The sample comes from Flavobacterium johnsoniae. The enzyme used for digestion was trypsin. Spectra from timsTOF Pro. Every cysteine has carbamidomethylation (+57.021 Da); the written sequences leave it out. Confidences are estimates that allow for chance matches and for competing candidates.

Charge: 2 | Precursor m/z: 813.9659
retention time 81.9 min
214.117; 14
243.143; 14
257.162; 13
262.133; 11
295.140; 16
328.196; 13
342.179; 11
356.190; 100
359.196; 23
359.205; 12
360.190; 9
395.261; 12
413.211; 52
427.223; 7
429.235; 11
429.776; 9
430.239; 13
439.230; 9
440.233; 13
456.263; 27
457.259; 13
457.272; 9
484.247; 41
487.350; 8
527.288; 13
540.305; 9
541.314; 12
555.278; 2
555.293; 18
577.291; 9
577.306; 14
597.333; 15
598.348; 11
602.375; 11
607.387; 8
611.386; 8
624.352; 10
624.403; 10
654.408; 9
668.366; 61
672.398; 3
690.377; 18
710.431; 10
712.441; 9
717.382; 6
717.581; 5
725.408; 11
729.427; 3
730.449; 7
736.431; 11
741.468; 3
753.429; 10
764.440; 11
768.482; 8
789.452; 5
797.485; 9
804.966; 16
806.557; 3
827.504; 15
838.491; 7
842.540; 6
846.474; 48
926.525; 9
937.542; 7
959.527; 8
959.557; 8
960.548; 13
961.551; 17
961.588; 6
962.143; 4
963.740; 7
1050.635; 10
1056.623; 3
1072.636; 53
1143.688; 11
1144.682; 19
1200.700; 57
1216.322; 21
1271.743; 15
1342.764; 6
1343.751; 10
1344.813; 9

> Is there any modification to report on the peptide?
None to report.

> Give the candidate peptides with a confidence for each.
AAAAAAGALLGVLFAPDK
Posterior probability: 99%
Not ruled out: n/a

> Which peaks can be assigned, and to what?
214.12 b3; 328.20 a5; 356.19 b5; 359.20 y3; 413.21 y4-NH3; 427.22 b6; 484.25 b7; 555.29 b8; 577.29 y5; 668.37 b9; 690.38 y6; 789.45 y7; 804.97 prec-H2O²⁺; 838.49 b11; 846.47 y8; 937.54 b12; 959.56 y9; 1050.64 b13; 1072.64 y10; 1143.69 y11; 1200.70 y12; 1271.74 y13; 1342.76 y14